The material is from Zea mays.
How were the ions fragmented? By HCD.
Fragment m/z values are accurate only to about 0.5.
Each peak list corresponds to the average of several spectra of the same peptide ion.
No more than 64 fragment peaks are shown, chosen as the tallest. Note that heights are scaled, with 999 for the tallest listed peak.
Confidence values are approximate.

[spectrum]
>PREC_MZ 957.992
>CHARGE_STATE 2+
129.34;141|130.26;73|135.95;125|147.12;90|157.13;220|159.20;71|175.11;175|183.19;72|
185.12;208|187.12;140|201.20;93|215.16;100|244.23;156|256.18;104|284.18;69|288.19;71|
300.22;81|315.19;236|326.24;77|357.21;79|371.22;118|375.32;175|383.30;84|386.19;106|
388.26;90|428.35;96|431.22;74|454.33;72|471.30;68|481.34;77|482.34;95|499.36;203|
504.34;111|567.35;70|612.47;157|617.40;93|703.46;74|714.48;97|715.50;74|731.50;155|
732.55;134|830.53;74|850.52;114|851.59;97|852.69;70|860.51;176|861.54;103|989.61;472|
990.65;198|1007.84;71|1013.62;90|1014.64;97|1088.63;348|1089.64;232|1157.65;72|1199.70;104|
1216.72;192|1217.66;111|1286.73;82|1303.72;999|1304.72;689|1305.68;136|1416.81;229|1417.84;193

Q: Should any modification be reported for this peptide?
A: No, nothing to report.

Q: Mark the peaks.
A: 175.11 -> y1 +R | 288.19 -> y2 +L | 375.32 -> y3 +S | 504.34 -> y4 +E | 617.40 -> y5 +L | 731.50 -> y6 +N | 860.51 -> y7 +E | 989.61 -> y8 +E | 1088.63 -> y9 +V | 1216.72 -> y10 +Q | 1303.72 -> y11 +S | 1416.81 -> y12 +I | 830.53 -> y14 2+ +DQ | 185.12 -> b2 +AI | 256.18 -> b3 +A | 371.22 -> b4 +D | 499.36 -> b5 +Q | 612.47 -> b6 +I | 357.21 -> y3-H2O | 714.48 -> y6-NH3 | 1199.70 -> y10-NH3 | 1286.73 -> y11-NH3 | 481.34 -> b5-H2O | 482.34 -> b5-NH3 | 471.30 -> a5 | 157.13 -> a2 or y1-H2O | 861.54 -> y7 isotope | 990.65 -> y8 isotope | 1089.64 -> y9 isotope | 1217.66 -> y10 isotope | 1304.72 -> y11 isotope | 1417.84 -> y12 isotope

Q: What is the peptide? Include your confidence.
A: AIADQISQVEENLESLR (99%)

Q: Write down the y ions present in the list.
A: y1, y2, y3, y4, y5, y6, y7, y8, y9, y10, y11, y12 and y14.

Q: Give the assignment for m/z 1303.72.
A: The ion y11 gives the peak at m/z 1303.72; it corresponds to the last 11 residues (SQVEENLESLR), charge 1+.

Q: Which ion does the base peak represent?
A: m/z 1303.72 is identified as y11, representing the last 11 residues (SQVEENLESLR), charge 1+.